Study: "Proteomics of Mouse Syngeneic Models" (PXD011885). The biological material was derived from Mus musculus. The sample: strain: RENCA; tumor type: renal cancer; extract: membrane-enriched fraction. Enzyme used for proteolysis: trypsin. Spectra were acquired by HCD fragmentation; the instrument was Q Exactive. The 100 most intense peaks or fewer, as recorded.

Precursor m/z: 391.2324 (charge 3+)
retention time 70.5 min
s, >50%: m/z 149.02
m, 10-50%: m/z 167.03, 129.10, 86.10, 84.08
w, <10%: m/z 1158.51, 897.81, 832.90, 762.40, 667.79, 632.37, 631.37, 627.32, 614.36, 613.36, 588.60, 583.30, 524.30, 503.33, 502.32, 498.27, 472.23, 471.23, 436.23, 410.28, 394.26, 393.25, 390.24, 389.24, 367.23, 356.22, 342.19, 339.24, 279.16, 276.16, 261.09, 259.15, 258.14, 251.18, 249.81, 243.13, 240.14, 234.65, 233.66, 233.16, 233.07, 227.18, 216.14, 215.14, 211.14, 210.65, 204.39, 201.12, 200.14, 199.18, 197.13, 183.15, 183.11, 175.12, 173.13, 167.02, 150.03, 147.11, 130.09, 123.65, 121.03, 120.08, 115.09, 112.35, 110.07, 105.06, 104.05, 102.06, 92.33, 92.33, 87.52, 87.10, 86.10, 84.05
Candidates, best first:
1. AKPLMELIEK [firm]
Chemical formula: C53H94N12O15S
Monoisotopic mass: 1170.6682 Da
Error: +6.1 ppm
Share of listed intensity explained: 44%
Protein: Endothelin-converting enzyme 1 (Ece1, Q4PZA2)
Taxon: Mus musculus
Order not fixed by the main ion series: A1-K2, P3-L4
Fragment matches: E-H2O immonium 84.05 | K-NH3 immonium 84.08 | L/I immonium 86.10 | L/I immonium iso1 87.10 | E immonium 102.06 | M immonium 104.05 | M immonium iso1 105.06 | y(1)-H2O 129.10 | y(1)-NH3 130.09 | y(1) 147.11 | b(2)-NH3 183.11 | b(4)-NH3²⁺ 197.13 | b(2) 200.14 | y(2)-H2O 258.14 | y(2)-H2O iso1 259.15 | y(2) 276.16 | KPL internal 339.24 | PLM internal 342.19 | ELI internal 356.22 | y(3) 389.24 | y(3) iso1 390.24 | b(4)-NH3 393.25 | b(4)-NH3 iso1 394.26 | b(4) 410.28 | PLME internal 471.23 | PLME internal iso1 472.23 | y(4) 502.32 | y(4) iso1 503.33 | b(5)-NH3 524.30 | y(5)-H2O 613.36 | y(5)-H2O iso1 614.36 | y(5) 631.37 | y(5) iso1 632.37 | y(6) 762.40